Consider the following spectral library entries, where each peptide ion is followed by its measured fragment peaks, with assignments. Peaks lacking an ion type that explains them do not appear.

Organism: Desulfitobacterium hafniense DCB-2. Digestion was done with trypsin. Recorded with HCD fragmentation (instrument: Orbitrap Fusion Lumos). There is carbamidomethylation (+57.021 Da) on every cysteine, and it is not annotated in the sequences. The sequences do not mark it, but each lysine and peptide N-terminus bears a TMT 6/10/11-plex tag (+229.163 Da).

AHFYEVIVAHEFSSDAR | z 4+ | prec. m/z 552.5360
438.270 : 999 [b2],
246.158 : 725 [y2],
120.082 : 637 [imm(F)],
439.228 : 495 [b5^2+],
110.072 : 438 [imm(H)],
136.077 : 390 [imm(Y)],
301.210 : 309 [b1],
682.321 : 300 [y6],
488.762 : 295 [b6^2+],
585.340 : 278 [b3],
811.364 : 273 [y7],
410.275 : 194 [a2],
293.116 : 161 [YE internal],
1019.462 : 159 [y9],
293.173 : 140 [b3^2+],
948.424 : 134 [y8],
535.252 : 134 [y5],
219.638 : 132 [b2^2+],
175.120 : 118 [y1],
877.448 : 108 [b5],
374.706 : 102 [b4^2+],
229.120 : 100 [EV internal],
185.166 : 99 [VI-CO internal],
209.105 : 96 [AH internal],
230.172 : 90 [tag ion],
474.716 : 88 [y8^2+],
273.215 : 88 [a1],
1118.531 : 87 [y10],
213.161 : 84 [VI internal],
557.345 : 83 [a3],
283.146 : 83 [FY-CO internal],
267.111 : 79 [HE internal],
201.125 : 78 [EV-CO internal],
392.185 : 71 [YEV internal],
338.149 : 71 [AHE internal],
976.517 : 68 [b6],
265.120 : 67 [YE-CO internal],
158.094 : 55 [y1-NH3],
229.131 : 52 [y2-NH3],
545.305 : 51 [b7^2+],
748.405 : 50 [b4],
342.205 : 49 [EVI internal],
308.174 : 45 [VAH internal],
793.354 : 45 [y7-H2O],
181.110 : 41 [AH-CO internal],
239.116 : 35 [HE-CO internal],
510.235 : 35 [y9^2+],
437.218 : 34 [VAHE internal],
448.219 : 34 [y4],
311.142 : 32 [FY internal],
249.100 : 28 [HE-H2O internal],
559.770 : 28 [y10^2+],
1231.615 : 28 [y11],
479.757 : 27 [b6-H2O^2+]
Confidence in the match: 99%

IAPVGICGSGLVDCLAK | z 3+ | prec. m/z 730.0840
667.437 : 999 [b5],
780.521 : 829 [b6],
447.315 : 761 [y2],
835.458 : 591 [y5],
376.277 : 502 [y1],
414.293 : 445 [b2],
720.430 : 340 [y4],
1141.628 : 330 [b10],
610.415 : 313 [b4],
133.043 : 300 [imm(C(cam))],
934.527 : 262 [y6],
560.400 : 252 [y3],
230.171 : 246 [tag ion],
752.526 : 205 [a6],
287.082 : 175 [CGS-H2O internal],
343.256 : 171 [b1],
940.553 : 126 [b7],
1084.606 : 85 [b9],
1254.712 : 80 [b11],
582.421 : 78 [a4],
218.060 : 71 [CG internal],
315.261 : 71 [a1],
143.118 : 70 [GI-CO internal],
305.092 : 64 [CGS internal],
276.066 : 62 [DC internal],
362.114 : 59 [CGSG internal],
240.135 : 58 [SGL-H2O internal],
997.574 : 58 [b8],
246.128 : 58 [IC-CO internal],
1104.632 : 56 [y8],
511.346 : 52 [b3],
1056.611 : 43 [a9],
1123.616 : 42 [b10-H2O],
171.113 : 39 [GI internal],
912.559 : 38 [a7],
1248.684 : 37 [y10],
386.298 : 35 [a2],
1047.611 : 35 [y7],
1226.717 : 33 [a11],
315.167 : 32 [GSGL internal],
375.135 : 30 [VDC internal],
274.123 : 29 [IC internal],
258.146 : 27 [SGL internal],
331.145 : 26 [GIC internal],
639.441 : 24 [a5],
1113.632 : 23 [a10]
Confidence in the match: 99%

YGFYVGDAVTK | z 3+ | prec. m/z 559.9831
477.326 : 999 [y2],
760.390 : 805 [b4],
597.326 : 612 [b3],
1031.507 : 380 [b7],
136.076 : 342 [imm(Y)],
376.278 : 342 [y1],
576.395 : 228 [y3],
230.171 : 194 [tag ion],
732.395 : 186 [a4],
569.331 : 145 [a3],
450.257 : 134 [b2],
819.481 : 98 [y6],
1102.545 : 92 [b8],
859.458 : 88 [b5],
272.125 : 85 [VGD internal],
647.432 : 77 [y4],
393.235 : 61 [b1],
917.484 : 45 [b6 iso1],
916.480 : 43 [b6],
143.118 : 43 [AV-CO internal],
244.094 : 40 [GDA internal],
762.458 : 37 [y5],
120.081 : 35 [imm(F)],
831.463 : 33 [a5],
187.072 : 27 [DA internal],
157.098 : 25 [VG internal],
459.315 : 23 [y2-H2O],
201.124 : 22 [VT internal],
173.056 : 22 [GD internal],
159.077 : 21 [DA-CO internal],
365.241 : 19 [a1],
173.129 : 17 [VT-CO internal],
1074.550 : 16 [a8],
801.469 : 16 [y6-H2O],
171.113 : 15 [AV internal],
629.422 : 13 [y4-H2O],
315.215 : 13 [y4-H2O^2+]
Confidence in the match: 99%